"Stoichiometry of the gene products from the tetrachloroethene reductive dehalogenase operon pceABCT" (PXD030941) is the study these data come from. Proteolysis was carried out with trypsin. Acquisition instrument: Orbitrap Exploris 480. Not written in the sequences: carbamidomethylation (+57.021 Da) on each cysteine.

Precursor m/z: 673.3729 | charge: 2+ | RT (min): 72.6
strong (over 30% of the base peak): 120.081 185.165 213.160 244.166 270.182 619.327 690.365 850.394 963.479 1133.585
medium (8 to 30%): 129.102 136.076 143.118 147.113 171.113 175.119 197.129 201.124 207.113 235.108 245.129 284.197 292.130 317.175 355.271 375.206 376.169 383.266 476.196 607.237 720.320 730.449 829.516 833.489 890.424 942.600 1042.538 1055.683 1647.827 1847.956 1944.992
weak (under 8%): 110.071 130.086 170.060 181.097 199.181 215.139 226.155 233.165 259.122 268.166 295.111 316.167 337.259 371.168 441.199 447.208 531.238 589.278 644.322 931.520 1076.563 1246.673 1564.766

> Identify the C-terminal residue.
Lysine, i.e. K.

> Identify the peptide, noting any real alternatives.
VLGILCAPFMPK
Conf.: 99%

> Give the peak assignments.
147.113	y1+
244.166	y2+
375.206	y3+
619.327	y5+
690.365	y6+
850.394	y7+
963.479	y8+
1076.563	y9+
1133.585	y10+
1246.673	y11+
213.160	b2+
270.182	b3+
383.266	b4+
129.102	y1-H2O+
130.086	y1-NH3+
226.155	y2-H2O+
185.165	a2+
355.271	a4+
143.118	LG-CO internal
171.113	LG internal
245.129	PF internal
284.197	LGI internal
316.167	APF internal
376.169	PFM internal
447.208	APFM internal
476.196	CAPF internal
120.081	immonium F

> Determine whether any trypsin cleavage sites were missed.
None present.

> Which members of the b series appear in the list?
b2, b3 and b4.

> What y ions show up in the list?
y1, y2, y3, y5, y6, y7, y8, y9, y10 and y11.